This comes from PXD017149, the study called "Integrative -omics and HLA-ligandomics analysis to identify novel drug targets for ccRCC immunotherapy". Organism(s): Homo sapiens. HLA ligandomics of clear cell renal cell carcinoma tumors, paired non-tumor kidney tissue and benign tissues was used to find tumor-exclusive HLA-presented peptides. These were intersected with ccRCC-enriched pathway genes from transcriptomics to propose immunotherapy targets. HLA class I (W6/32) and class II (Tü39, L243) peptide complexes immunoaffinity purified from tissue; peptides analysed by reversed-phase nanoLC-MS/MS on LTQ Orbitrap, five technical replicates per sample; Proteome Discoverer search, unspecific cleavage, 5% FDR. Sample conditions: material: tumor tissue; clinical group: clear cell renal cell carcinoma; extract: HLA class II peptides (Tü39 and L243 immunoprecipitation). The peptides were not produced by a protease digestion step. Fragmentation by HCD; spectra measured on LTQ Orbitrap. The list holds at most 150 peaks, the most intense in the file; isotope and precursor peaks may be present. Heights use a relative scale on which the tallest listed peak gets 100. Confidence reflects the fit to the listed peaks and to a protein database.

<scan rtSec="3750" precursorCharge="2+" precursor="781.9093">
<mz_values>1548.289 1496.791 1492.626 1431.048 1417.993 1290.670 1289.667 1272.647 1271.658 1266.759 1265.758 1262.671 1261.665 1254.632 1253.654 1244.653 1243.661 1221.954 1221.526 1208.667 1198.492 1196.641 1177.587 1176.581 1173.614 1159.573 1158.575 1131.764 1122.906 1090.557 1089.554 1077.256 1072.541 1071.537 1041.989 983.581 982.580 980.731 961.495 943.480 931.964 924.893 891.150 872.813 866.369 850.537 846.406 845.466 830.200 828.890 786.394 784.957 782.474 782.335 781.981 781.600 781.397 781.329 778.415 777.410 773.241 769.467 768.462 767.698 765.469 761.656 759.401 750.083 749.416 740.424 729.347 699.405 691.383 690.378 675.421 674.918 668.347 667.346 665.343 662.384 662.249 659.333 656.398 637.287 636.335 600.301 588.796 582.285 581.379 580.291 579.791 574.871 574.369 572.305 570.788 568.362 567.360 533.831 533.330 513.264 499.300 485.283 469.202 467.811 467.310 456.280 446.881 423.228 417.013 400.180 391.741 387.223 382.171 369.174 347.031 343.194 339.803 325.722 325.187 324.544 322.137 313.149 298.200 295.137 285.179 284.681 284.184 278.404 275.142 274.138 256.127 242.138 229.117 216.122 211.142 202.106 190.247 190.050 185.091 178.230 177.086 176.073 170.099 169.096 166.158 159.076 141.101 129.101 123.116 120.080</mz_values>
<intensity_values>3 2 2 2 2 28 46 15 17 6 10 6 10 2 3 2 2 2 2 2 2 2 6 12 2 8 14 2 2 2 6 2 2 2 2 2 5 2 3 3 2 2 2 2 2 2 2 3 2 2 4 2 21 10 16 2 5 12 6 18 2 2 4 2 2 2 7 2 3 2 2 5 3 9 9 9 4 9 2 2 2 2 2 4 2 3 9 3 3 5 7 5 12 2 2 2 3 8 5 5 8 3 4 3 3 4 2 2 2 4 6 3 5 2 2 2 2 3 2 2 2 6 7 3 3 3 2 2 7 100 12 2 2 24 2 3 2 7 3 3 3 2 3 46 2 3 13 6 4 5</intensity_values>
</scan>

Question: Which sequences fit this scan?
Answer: KVDLSFSPSQSLPAS (0.99)

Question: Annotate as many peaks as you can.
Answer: 177.086 = y_2, 274.138 = y_3, 387.223 = y_4, 786.394 = y_8, 343.194 = b_3, 456.280 = b_4, 690.378 = b_6, 777.410 = b_7, 961.495 = b_9, 1089.554 = b_10, 1176.581 = b_11, 588.796 = b_11^2, 1289.667 = b_12, 159.076 = y_2-H2O, 256.127 = y_3-H2O, 211.142 = b_2-NH3, 325.187 = b_3-H2O, 759.401 = b_7-H2O, 943.480 = b_9-H2O, 1071.537 = b_10-H2O, 1158.575 = b_11-H2O, 579.791 = b_11-H2O^2, 1271.658 = b_12-H2O, 636.335 = b_12-H2O^2, 662.384 = a_6, 749.416 = a_7, 1261.665 = a_12, 141.101 = int PA-CO, 169.096 = int PA, 185.091 = int SP, 229.117 = int DL, 295.137 = int PSQ-H2O, 313.149 = int PSQ, 322.137 = int SFS, 400.180 = int SPSQ, 513.264 = int PSQSL, 120.080 = imm. F, 170.099 = int PA isotope, 275.142 = y_3 isotope, 580.291 = b_11-H2O^2 isotope, 691.383 = b_6 isotope, 778.415 = b_7 isotope, 1072.541 = b_10-H2O isotope, 1090.557 = b_10 isotope, 1159.573 = b_11-H2O isotope, 1177.587 = b_11 isotope, 1262.671 = a_12 isotope, 1272.647 = b_12-H2O isotope, 1290.670 = b_12 isotope

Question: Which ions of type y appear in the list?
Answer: y2, y3, y4 and y8.

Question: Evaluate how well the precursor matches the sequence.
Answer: Since the calculated m/z is 781.9067, the error works out to +3.4 ppm.

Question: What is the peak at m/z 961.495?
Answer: mz=961.495; ion=b_9; description=the first 9 residues (KVDLSFSPS), charge 1+

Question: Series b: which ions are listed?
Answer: b3, b4, b6, b7, b9, b10, b11 and b12.